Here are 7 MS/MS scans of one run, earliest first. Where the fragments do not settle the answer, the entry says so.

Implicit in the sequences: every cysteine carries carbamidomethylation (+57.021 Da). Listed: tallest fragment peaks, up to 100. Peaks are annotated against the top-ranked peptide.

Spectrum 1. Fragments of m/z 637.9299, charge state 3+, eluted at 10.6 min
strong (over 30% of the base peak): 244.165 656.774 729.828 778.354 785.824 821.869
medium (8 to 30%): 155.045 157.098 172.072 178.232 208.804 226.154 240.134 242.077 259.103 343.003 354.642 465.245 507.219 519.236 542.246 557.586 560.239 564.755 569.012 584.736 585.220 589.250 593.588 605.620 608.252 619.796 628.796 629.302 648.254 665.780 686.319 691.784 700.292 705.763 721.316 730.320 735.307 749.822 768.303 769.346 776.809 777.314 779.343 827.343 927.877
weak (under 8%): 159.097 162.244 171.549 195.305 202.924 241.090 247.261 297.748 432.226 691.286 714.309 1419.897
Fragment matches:
* 244.165 = y2 +PK
* 465.245 = y7^2
* 827.343 = y13^2
* 927.877 = y15^2 +NS
* 172.072 = b2 +GN
* 259.103 = b3 +S
* 226.154 = y2-18
* 628.796 = y10-98^2
* 729.828 = y12-98^2
* 778.354 = y13-98^2
* 821.869 = y14-98^2
* 155.045 = b2-17
* 241.090 = b3-18
* 242.077 = b3-17
* 785.824 = b14-98^2
* 629.302 = y10-98^2 13C
What it could be:
#1 GNSPSDES[+79.9663]EERERDPK (confidence 99%)
Chemical formula: C71H115N24O36P

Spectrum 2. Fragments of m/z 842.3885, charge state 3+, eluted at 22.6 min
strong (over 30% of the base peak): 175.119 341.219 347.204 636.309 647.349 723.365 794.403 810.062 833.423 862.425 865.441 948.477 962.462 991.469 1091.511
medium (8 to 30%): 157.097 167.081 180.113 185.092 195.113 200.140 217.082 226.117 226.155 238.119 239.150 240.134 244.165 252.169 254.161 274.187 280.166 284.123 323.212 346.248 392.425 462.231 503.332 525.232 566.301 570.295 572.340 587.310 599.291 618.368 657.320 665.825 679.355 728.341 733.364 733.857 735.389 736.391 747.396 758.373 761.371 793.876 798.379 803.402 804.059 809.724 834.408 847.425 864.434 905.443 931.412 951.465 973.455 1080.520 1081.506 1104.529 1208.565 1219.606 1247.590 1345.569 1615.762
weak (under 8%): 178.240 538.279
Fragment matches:
* 175.119 = y1 +R
* 347.204 = y3 +TA
* 462.231 = y4 +D
* 647.349 = y6 +GK
* 833.423 = y7 +W
* 962.462 = y8 +E
* 1091.511 = y9 +E
* 1219.606 = y10 +K
* 254.161 = b2 +RP
* 665.825 = y11-17^2
* 735.389 = b7-98
* 864.434 = b8-98
* 951.465 = b9-98
* 1208.565 = b11-98
* 809.724 = precursor-98^3
* 810.062 = precursor-98^3 13C
What it could be:
#1 RPQANS[+79.9663]VESEQKEEWGKDTAR (confidence 95%)
Chemical formula: C101H162N33O41P

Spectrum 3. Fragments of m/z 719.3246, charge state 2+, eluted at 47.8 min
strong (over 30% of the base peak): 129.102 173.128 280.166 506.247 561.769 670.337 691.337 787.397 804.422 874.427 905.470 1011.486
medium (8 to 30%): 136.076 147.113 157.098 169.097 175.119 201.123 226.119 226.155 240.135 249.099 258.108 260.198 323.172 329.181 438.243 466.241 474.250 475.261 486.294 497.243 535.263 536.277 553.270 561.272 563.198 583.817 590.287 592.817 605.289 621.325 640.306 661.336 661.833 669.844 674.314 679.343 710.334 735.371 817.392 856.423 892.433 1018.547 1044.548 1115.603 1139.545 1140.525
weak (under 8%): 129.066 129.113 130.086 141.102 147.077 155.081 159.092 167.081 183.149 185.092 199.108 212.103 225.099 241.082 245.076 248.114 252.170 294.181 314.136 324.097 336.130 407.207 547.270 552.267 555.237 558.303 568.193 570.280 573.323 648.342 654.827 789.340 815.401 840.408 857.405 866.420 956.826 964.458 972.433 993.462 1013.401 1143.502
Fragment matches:
* 175.119 = y1 +R
* 474.250 = y4 +PAM
* 605.289 = y5 +M
* 555.237 = y9^2
* 201.123 = b2 +SI
* 329.181 = b3 +Q
* 466.241 = b4 +H
* 553.270 = b5 +S
* 674.314 = y6-98
* 787.397 = y7-98
* 874.427 = y8-98
* 1011.486 = y9-98
* 506.247 = y9-98^2
* 1139.545 = y10-98
* 570.280 = y10-98^2
* 535.263 = b5-18
* 648.342 = b6-18
* 735.371 = b7-98
* 866.420 = b8-98
* 173.128 = a2
* 438.243 = a4
* 670.337 = precursor-98^2
* 129.113 = imm. R
What it could be:
#1 SIQHSIS[+79.9663]MPAMR (confidence 99%)
Chemical formula: C56H97N18O20PS2

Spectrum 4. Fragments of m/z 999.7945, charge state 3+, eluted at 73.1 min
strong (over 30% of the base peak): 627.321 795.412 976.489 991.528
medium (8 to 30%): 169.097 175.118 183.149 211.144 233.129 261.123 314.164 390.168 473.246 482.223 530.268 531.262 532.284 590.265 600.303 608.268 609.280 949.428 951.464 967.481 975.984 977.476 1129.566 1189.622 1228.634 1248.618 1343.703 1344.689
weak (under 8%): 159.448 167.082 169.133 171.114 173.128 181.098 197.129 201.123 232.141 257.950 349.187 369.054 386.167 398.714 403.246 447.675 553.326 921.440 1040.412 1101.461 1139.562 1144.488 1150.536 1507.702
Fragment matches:
* 175.118 = y1 +R
* 232.141 = y2 +G
* 473.246 = y5 +PGS
* 530.268 = y6 +G
* 627.321 = y7 +P
* 314.164 = y7^2
* 795.412 = y9 +PA
* 991.528 = y11 +PV
* 1189.622 = y13 +PT
* 1343.703 = y15 +PG
* 949.428 = b8
* 1228.634 = y14-18
* 975.984 = y22-98^2
* 921.440 = a8
* 169.097 = PA internal
* 169.133 = PV-28 internal
* 183.149 = PL-28 internal
* 197.129 = PV internal
* 211.144 = PL internal
* 233.129 = YP-28 internal
* 261.123 = YP internal
* 390.168 = PYE internal
* 482.223 = PPATD internal
* 600.303 = PLPYE internal
What it could be:
#1 EGYPLPYEPPATDGS[+79.9663]PGPTPVPAPGPGSGR (confidence 80%)
#2 EGYPLPYEPPAT[+79.9663]DGSPGPTPVPAPGPGSGR (confidence 10%)
Too few site-determining ions to place the modification firmly.

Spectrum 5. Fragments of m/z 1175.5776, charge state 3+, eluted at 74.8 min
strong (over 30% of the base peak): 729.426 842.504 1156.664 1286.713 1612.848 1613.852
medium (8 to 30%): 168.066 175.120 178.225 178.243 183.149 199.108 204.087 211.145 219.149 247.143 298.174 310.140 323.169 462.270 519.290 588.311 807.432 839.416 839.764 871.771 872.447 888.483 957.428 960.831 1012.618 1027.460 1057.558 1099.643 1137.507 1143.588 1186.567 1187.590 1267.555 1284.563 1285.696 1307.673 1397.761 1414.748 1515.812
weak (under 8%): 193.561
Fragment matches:
* 175.120 = y1 +R
* 462.270 = y4 +SVT
* 519.290 = y5 +G
* 729.426 = y7 +PL
* 842.504 = y8 +L
* 1012.618 = y10 +GI
* 1099.643 = y11 +S
* 1156.664 = y12 +G
* 1285.696 = y13 +E
* 1414.748 = y14 +E
* 1515.812 = y15 +T
* 1612.848 = y16 +P
* 247.143 = b2 +FV
* 1284.563 = b11
* 1137.507 = b10-18
* 1186.567 = b11-98
* 219.149 = a2
* 183.149 = PL-28 internal
* 199.108 = PT internal
* 211.145 = PL internal
* 298.174 = PLS internal
* 1613.852 = y16 13C
What it could be:
#1 FVSDS[+79.9663]PKDAKEPLSTTEPTEEGSGILPLGSVTR (confidence 70%)
#2 FVS[+79.9663]DSPKDAKEPLSTTEPTEEGSGILPLGSVTR (confidence 15%)
Too few site-determining ions to place the modification firmly.

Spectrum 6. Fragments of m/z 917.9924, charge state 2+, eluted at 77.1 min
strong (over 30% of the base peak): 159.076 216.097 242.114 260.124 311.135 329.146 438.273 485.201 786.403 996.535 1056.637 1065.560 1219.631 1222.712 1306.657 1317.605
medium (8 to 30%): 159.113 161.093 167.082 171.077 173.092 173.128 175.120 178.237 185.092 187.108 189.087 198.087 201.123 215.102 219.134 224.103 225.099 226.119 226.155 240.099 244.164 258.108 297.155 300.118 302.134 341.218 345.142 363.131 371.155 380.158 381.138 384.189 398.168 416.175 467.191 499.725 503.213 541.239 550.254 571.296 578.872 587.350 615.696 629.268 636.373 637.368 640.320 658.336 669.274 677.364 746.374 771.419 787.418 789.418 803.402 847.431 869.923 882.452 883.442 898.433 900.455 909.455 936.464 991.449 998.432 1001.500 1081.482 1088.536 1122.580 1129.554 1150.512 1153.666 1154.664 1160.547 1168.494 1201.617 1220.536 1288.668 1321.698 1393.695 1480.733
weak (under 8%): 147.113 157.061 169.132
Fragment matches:
* 147.113 = y1 +K
* 244.164 = y2 +P
* 341.218 = y3 +P
* 438.273 = y4 +P
* 636.373 = y6 +PT
* 1056.637 = y10
* 187.108 = b2 +SV
* 226.155 = y2-18
* 1222.712 = y12-98
* 384.189 = b4-18
* 159.113 = a2
What it could be:
#1 SVSQLPS[+79.9663]PPLLPTPPPK (confidence 80%)
#2 SVS[+79.9663]QLPSPPLLPTPPPK (confidence 5%)
Too few site-determining ions to place the modification firmly.

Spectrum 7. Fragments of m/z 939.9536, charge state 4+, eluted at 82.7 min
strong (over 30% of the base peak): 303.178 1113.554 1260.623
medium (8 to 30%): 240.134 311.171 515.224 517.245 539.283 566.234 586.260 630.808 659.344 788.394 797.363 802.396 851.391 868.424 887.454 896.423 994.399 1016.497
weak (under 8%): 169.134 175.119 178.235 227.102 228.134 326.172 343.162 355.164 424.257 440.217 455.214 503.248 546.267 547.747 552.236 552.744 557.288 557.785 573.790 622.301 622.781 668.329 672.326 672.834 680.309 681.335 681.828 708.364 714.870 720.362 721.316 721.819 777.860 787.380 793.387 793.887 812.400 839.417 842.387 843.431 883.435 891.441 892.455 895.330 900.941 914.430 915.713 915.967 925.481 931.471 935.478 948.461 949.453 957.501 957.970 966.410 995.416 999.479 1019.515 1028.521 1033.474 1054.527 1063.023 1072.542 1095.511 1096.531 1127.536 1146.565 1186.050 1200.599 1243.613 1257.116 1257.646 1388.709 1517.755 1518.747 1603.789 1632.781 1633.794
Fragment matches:
* 175.119 = y1 +R
* 303.178 = y2 +Q
* 546.267 = y4 +QD
* 659.344 = y5 +L
* 788.394 = y6 +E
* 887.454 = y7 +V
* 1016.497 = y8 +E
* 1113.554 = y9 +P
* 557.288 = y9^2
* 1260.623 = y10 +F
* 630.808 = y10^2
* 1388.709 = y11 +K
* 1517.755 = y12 +E
* 1632.781 = y13 +D
* 1028.521 = y17^2
* 1257.116 = y21^2
* 895.330 = b8
* 994.399 = b9 +V
* 566.234 = b10^2 +H
* 622.781 = b11^2 +I
* 851.391 = b15^2
* 949.453 = b17^2 +PV
* 1063.023 = b19^2 +NI
* 914.430 = b24^3
* 1033.474 = b27^3 +EVE
* 999.479 = y8-17
* 1096.531 = y9-17
* 1243.613 = y10-17
* 622.301 = y10-17^2
* 1019.515 = y17-18^2
* 515.224 = b5-98
* 586.260 = b6-98
* 797.363 = b8-98
* 896.423 = b9-98
* 517.245 = b10-98^2
* 1146.565 = b11-98
* 573.790 = b11-98^2
* 681.335 = b13-98^2
* 721.316 = b13-18^2
* 721.819 = b13-17^2
* 777.860 = b14-18^2
* 1603.789 = b15-98
* 802.396 = b15-98^2
* 842.387 = b15-18^2
* 966.410 = a9
* 227.102 = EP internal
* 228.134 = IN internal
* 311.171 = PNV internal
* 326.172 = EPV internal
* 343.162 = NID internal
* 424.257 = PVNI internal
* 440.217 = EPVN internal
* 455.214 = PEVE internal
* 539.283 = PVNID internal
* 668.329 = PVNIDE internal
* 557.785 = y9^2 13C
* 1518.747 = y12 13C
* 1633.794 = y13 13C
What it could be:
#1 DRSSS[+79.9663]APNVHINTIEPVNIDEKFPEVELQDQR (confidence 40%)
#2 DRSS[+79.9663]SAPNVHINTIEPVNIDEKFPEVELQDQR (confidence 30%)
#3 DRS[+79.9663]SSAPNVHINTIEPVNIDEKFPEVELQDQR (confidence 25%)
Too few site-determining ions to place the modification firmly.

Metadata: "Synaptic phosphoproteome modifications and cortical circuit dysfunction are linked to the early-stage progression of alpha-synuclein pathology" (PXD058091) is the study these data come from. The sample was prepared from Mus musculus. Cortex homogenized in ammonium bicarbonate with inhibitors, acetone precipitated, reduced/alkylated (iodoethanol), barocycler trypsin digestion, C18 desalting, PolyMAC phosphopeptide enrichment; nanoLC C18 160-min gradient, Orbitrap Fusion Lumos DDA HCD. Conditions of this sample: strain: C57; material: sensorimotor cortex homogenate; treatment: monomeric alpha-synuclein (control); time: 3 months post-injection; extract: phosphopeptide enrichment (PolyMAC). Enzyme used for proteolysis: trypsin. Fragment spectra were generated by HCD and measured on Orbitrap Fusion Lumos.